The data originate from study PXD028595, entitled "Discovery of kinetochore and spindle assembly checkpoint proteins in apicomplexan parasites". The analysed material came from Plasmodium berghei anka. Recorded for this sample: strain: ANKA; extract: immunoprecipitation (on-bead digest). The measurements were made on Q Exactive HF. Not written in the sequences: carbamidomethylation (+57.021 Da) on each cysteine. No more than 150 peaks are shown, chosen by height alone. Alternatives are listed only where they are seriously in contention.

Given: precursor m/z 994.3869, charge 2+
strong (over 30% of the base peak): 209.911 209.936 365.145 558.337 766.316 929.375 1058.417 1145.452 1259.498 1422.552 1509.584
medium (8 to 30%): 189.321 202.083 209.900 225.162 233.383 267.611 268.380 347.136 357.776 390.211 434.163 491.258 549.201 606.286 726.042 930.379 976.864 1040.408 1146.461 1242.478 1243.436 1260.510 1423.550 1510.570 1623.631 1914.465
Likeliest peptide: NSYNSYNSEYCDTQSR (prob. 99%)
Modified residues: only the fixed ones
Elemental formula: C80H114N24O34S
Error: -2.9 ppm
Matched intensity: 68%
Residues whose order the peaks leave open: N1-S2, Q14-R16
Fragment assignments:
1259.498	y10+
929.375	y7+
1145.452	y9+
1422.552	y11+
1509.584	y12+
766.316	y6+
365.145	b3+
1058.417	y8+
347.136	b3-H2O+
491.258	y4+
1623.631	y13+
1242.478	y10-NH3+
202.083	b2+
1146.461	y9+ isotope
1423.550	y11+ isotope
1260.510	y10+ isotope
1510.570	y12+ isotope
390.211	y3+
930.379	y7+ isotope
1040.408	y8-H2O+
606.286	y5+
549.201	b5-NH3+